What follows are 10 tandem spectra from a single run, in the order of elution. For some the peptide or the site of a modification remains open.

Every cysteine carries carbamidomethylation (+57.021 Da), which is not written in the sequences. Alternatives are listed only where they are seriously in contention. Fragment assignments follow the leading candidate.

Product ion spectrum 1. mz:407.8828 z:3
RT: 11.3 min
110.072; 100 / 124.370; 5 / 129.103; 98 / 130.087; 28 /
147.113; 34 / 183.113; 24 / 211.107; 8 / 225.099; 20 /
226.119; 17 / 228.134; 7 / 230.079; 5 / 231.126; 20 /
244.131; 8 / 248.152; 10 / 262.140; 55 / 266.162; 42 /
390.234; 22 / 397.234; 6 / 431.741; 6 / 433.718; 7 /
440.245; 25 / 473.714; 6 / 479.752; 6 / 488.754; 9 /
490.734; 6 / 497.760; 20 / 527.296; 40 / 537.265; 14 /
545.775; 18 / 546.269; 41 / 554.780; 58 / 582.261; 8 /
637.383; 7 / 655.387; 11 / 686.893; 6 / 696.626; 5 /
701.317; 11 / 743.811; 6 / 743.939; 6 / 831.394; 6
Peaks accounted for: 110.072 imm. H; 129.103 y1-H2O; 130.087 y1-NH3; 147.113 y1; 211.107 b2-NH3; 225.099 int(SH); 228.134 b2; 230.079 int(ND); 244.131 y2-H2O; 262.140 y2; 266.162 int(HK); 390.234 y3; 440.245 y7++; 488.754 y8-H2O++; 497.760 y8++; 527.296 y4; 545.775 y9-H2O++; 546.269 y9-NH3++; 554.780 y9++; 637.383 y5-H2O; 655.387 y5
Peptide call: LNDSHKHKDK
Est. probability: 99%
Modifications: none; Calculated mass: 1220.6262 Da; Protein's organism: Homo sapiens; Precursor neutral mass: 1220.627 Da; Order not shown by the fragments: S4-H5

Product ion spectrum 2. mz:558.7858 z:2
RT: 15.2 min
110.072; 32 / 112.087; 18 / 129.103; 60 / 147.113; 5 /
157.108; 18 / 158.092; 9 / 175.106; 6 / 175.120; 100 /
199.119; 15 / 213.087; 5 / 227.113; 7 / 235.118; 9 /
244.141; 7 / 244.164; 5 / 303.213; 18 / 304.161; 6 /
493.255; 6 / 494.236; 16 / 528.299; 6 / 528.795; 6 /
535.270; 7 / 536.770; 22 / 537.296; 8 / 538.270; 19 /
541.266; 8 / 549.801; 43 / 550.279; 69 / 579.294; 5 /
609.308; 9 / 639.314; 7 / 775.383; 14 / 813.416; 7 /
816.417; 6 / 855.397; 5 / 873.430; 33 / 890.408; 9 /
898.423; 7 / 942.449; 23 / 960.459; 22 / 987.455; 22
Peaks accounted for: 110.072 imm. H; 112.087 imm. R-NH3; 157.108 y1-H2O; 158.092 y1-NH3; 175.120 y1; 227.113 b2-NH3; 235.118 int(PH); 244.141 b2; 304.161 y2; 538.270 y4; 550.279 p-NH3++; 579.294 b5; 639.314 y5; 813.416 b7; 873.430 y7; 942.449 b8; 960.459 y8
Peptide call: RSPHTPHER
Est. probability: 90%
Modifications: none; Calculated mass: 1115.5584 Da; Protein's organism: Homo sapiens; Precursor neutral mass: 1115.557 Da; Order not shown by the fragments: P3-H4, P6-H7

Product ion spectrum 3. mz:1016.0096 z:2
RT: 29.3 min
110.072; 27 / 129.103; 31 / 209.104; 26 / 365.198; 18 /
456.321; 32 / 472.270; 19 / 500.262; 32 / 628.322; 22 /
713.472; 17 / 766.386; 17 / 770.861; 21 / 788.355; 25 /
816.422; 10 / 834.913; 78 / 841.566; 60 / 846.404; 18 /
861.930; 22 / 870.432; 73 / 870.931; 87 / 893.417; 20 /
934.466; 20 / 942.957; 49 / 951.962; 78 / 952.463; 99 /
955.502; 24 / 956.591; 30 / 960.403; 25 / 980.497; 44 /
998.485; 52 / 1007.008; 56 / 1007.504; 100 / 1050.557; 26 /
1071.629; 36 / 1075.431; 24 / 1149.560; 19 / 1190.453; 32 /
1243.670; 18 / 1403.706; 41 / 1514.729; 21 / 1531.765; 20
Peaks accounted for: 110.072 imm. H; 129.103 y1-H2O; 209.104 int(AH); 456.321 y4; 472.270 a4; 500.262 b4; 628.322 b5; 713.472 y6; 766.386 y13++; 788.355 b6; 834.913 y14++; 841.566 y7; 861.930 y15-NH3++; 870.432 y15++; 870.931 y15++ iso1; 893.417 b15++; 942.957 b16++; 956.591 y8; 960.403 b8; 1007.008 p-H2O++; 1007.504 p-NH3++; 1071.629 y9; 1075.431 b9; 1190.453 b10; 1243.670 y11; 1403.706 y12; 1514.729 y13-NH3; 1531.765 y13
Peptide call: YKAHQCGDDDKTRPLVK
Est. probability: 99%
Modifications: only the fixed ones; Calculated mass: 2030.0004 Da; Protein's organism: Homo sapiens; Precursor neutral mass: 2030.005 Da; Order not shown by the fragments: Y1-K2, G7-D8, T12-R13, P14-L15

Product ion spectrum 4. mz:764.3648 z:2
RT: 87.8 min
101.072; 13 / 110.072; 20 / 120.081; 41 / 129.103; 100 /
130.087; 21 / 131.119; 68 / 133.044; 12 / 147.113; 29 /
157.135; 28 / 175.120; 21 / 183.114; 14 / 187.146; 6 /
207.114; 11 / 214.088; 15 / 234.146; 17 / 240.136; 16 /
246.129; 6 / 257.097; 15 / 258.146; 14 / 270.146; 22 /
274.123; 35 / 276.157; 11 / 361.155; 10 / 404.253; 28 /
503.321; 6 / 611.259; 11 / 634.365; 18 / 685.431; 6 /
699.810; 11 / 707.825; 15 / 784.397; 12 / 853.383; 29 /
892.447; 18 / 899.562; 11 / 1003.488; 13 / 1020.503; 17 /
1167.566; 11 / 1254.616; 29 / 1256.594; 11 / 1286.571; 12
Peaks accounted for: 101.072 imm. Q; 120.081 imm. F; 129.103 y1-H2O; 130.087 y1-NH3; 133.044 imm. C(cam); 147.113 y1; 246.129 a2; 258.146 y2-H2O; 274.123 b2; 276.157 y2; 361.155 b3; 404.253 y3; 503.321 y4; 634.365 y5; 707.825 y11++; 892.447 y7; 1003.488 y8-NH3; 1020.503 y8; 1167.566 y9; 1254.616 y10
Peptide call: LCSFQEEMVKEK
Est. probability: 99%
Modifications: only the fixed ones; Calculated mass: 1526.7109 Da; Protein's organism: Homo sapiens; Precursor neutral mass: 1526.715 Da; Order not shown by the fragments: none

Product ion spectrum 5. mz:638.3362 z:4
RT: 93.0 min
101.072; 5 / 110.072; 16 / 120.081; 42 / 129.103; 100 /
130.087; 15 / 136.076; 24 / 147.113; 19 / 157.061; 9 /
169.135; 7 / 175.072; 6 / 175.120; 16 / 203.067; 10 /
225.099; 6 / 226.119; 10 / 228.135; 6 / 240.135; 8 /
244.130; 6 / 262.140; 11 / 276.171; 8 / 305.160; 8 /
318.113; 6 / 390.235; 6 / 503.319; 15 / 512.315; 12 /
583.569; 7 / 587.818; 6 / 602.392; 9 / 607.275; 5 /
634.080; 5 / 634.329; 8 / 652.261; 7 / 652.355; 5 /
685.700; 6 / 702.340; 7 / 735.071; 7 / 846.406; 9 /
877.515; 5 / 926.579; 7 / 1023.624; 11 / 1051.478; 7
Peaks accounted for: 101.072 imm. Q; 120.081 imm. F; 129.103 y1-H2O; 130.087 y1-NH3; 136.076 imm. Y; 147.113 y1; 175.072 a2; 203.067 b2; 228.135 int(NL); 244.130 y2-H2O; 262.140 y2; 276.171 int(FK); 390.235 y3; 503.319 y4; 512.315 y9++; 587.818 y19++++; 602.392 y5; 607.275 b5; 634.080 p-NH3++++; 634.329 p-NH3++++ iso1; 926.579 y8; 1023.624 y9
Peptide call: SDFKEYEKEQDKPPNLVLKDK
Est. probability: 90%
Modifications: none; Calculated mass: 2549.3013 Da; Protein's organism: Homo sapiens; Precursor neutral mass: 2549.316 Da; Order not shown by the fragments: S1-D2, F3-E5, Y6-K12, P14-L16

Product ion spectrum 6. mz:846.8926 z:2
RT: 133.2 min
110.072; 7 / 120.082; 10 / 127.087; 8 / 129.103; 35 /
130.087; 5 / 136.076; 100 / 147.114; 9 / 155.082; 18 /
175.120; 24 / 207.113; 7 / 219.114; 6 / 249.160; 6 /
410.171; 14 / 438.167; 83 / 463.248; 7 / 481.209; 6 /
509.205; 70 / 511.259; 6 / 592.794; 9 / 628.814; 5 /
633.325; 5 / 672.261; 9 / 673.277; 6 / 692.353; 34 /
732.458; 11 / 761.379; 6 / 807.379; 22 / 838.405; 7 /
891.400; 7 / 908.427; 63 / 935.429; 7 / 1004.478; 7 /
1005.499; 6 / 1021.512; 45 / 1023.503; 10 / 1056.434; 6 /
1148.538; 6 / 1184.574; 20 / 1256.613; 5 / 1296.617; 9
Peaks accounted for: 136.076 imm. Y; 175.120 y1; 410.171 a3; 438.167 b3; 463.248 y3; 481.209 a4; 509.205 b4; 511.259 y8++; 592.794 y9++; 692.353 y5; 807.379 y6; 891.400 y7-NH3; 908.427 y7; 1004.478 y8-NH3; 1021.512 y8; 1184.574 y9
Peptide call: [-17.0265]-QYYAYLTDTQCKR
Est. probability: 99%
Modifications: cyclisation to pyroglutamate on the N-terminus; Calculated mass: 1691.7614 Da; Protein's organism: Homo sapiens; Precursor neutral mass: 1691.771 Da; Order not shown by the fragments: Q1-Y3, T9-Q10, C11-K12

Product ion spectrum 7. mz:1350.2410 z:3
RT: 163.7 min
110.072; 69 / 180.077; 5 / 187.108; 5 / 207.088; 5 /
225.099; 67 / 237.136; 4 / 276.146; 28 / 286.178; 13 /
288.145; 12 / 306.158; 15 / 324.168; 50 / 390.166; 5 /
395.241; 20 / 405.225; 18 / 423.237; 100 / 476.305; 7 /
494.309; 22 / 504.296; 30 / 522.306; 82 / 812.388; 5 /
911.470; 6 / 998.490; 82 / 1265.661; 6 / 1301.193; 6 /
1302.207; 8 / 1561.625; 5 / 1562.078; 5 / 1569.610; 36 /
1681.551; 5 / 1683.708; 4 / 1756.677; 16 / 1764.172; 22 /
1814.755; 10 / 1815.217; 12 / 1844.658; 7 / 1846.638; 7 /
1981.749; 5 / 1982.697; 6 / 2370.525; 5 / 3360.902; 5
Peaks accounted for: 110.072 imm. H; 187.108 int(SV); 207.088 b2-H2O; 225.099 b2; 286.178 int(SVV); 306.158 b3-H2O; 324.168 b3; 390.166 int(PYE); 395.241 a4; 405.225 b4-H2O; 423.237 b4; 494.309 a5; 504.296 b5-H2O; 522.306 b5; 911.470 b8; 1569.610 y27++; 1683.708 b29-H2O++; 1764.172 y30++; 1815.217 b32++; 1844.658 y15; 1981.749 y16
Peptide call: HSVVVPYEPPEVGSDCTTIHYNYMCNSSCMGGMNR
Est. probability: 60%
Not ruled out: something else - 40%
Precursor neutral mass: 4047.701 Da

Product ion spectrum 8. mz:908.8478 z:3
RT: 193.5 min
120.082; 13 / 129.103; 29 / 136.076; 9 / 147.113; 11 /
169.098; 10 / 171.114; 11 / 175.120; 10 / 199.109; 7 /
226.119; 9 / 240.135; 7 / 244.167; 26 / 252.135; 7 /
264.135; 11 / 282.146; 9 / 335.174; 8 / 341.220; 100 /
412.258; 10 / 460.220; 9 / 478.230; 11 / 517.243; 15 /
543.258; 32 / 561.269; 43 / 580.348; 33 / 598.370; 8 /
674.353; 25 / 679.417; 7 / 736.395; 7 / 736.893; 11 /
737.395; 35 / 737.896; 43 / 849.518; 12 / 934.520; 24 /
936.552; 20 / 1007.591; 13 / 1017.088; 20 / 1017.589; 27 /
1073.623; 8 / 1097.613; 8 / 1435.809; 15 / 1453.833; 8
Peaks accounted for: 129.103 y1-H2O; 147.113 y1; 169.098 int(PA); 171.114 y3++; 199.109 int(PT); 240.135 int(PAA); 244.167 y2; 252.135 a3; 341.220 y3; 412.258 y4; 460.220 b5-H2O; 478.230 b5; 561.269 b6-H2O; 580.348 y6; 674.353 b7-H2O; 679.417 y7; 849.518 y9; 936.552 y10; 1007.591 y11; 1017.088 y21++; 1017.589 y21++ iso1; 1073.623 y22++; 1435.809 y15
Peptide call: [-17.0265]-QPAPTTIGGLNKKPMSLASGLVPAAPPK
Est. probability: 90%
Modifications: cyclisation to pyroglutamate on the N-terminus; Calculated mass: 2723.5044 Da; Protein's organism: Homo sapiens; Precursor neutral mass: 2723.522 Da; Order not shown by the fragments: Q1-T5, G8-K13, P14-L17, G20-L21, P23-A24

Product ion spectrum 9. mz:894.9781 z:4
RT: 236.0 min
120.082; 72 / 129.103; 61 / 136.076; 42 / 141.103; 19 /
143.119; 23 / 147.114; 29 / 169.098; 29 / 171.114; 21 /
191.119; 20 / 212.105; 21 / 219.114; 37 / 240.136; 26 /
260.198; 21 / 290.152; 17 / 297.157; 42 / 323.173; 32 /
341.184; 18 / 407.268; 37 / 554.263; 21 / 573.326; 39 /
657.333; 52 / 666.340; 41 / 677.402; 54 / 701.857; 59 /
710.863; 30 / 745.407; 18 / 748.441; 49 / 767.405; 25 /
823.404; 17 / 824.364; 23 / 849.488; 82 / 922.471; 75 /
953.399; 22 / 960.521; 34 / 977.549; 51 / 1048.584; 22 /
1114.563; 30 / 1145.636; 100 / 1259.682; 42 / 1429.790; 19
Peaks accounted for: 120.082 imm. F; 129.103 y1-H2O; 141.103 int(PA-CO); 143.119 int(GI-CO); 147.114 y1; 169.098 int(PA); 171.114 int(GI); 191.119 a2; 212.105 int(NP); 219.114 b2; 240.136 int(PAA); 260.198 y2; 290.152 b3; 297.157 int(PAQ); 341.184 int(PAAT); 407.268 y3; 573.326 y11++; 666.340 b13-H2O++; 677.402 y6; 701.857 b14-H2O++; 710.863 b14++; 748.441 y7; 767.405 b15++; 823.404 b7; 849.488 y8; 922.471 b8; 960.521 y9-NH3; 977.549 y9; 1048.584 y10; 1145.636 y11; 1259.682 y12; 1429.790 y14
Peptide call: FAAEEFKVPAATSAIITNDGIGINPAQTAGNVFLK as its M+1 isotope
Est. probability: 85%
Not ruled out: something else - 15%
Modifications: none; Calculated mass: 3574.8671 Da; Protein's organism: Homo sapiens; Precursor neutral mass: 3575.883 Da (M+1 peak); Order not shown by the fragments: F1-A2, E4-K7, P9-A14, I16-I21, G22-I23, G30-V32

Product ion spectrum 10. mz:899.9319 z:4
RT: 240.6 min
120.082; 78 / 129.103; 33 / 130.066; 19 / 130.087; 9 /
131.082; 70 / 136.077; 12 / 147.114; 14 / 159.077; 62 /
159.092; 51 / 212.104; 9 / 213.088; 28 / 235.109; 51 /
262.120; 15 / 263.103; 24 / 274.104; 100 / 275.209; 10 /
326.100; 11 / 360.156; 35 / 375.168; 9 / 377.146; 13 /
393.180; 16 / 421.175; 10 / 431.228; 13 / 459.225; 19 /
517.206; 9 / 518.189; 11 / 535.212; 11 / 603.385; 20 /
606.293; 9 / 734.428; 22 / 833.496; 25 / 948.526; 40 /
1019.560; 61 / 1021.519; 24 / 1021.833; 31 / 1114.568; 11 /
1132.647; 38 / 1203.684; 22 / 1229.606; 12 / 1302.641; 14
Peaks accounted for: 120.082 imm. F; 129.103 y1-H2O; 130.087 y1-NH3; 131.082 a2; 136.077 imm. Y; 147.114 y1; 159.077 b2; 159.092 imm. W; 212.104 int(NP); 213.088 int(PD); 235.109 int(DF-CO); 262.120 int(FN); 263.103 int(DF); 274.104 b3; 275.209 y2; 360.156 int(PDF); 377.146 int(DFN); 393.180 a4; 421.175 b4; 459.225 int(PDFV); 517.206 b5-H2O; 518.189 b5-NH3; 535.212 b5; 603.385 y5; 606.293 int(PDFVF); 734.428 y6; 833.496 y7; 948.526 y8; 1019.560 y9; 1132.647 y10; 1203.684 y11; 1302.641 y23++
Peptide call: SADFNPDFVFTEKEGTYDGSWALADVMSQLKK
Est. probability: 90%
Modifications: none; Calculated mass: 3595.6817 Da; Protein's organism: Homo sapiens; Precursor neutral mass: 3595.698 Da; Order not shown by the fragments: S1-A2, P6-V9, F10-W21, S28-L30

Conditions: The specimen is from Homo sapiens. Sample conditions: material: cell line; strain: IOSE397. Digest: trypsin. The peptide ions were fragmented by HCD.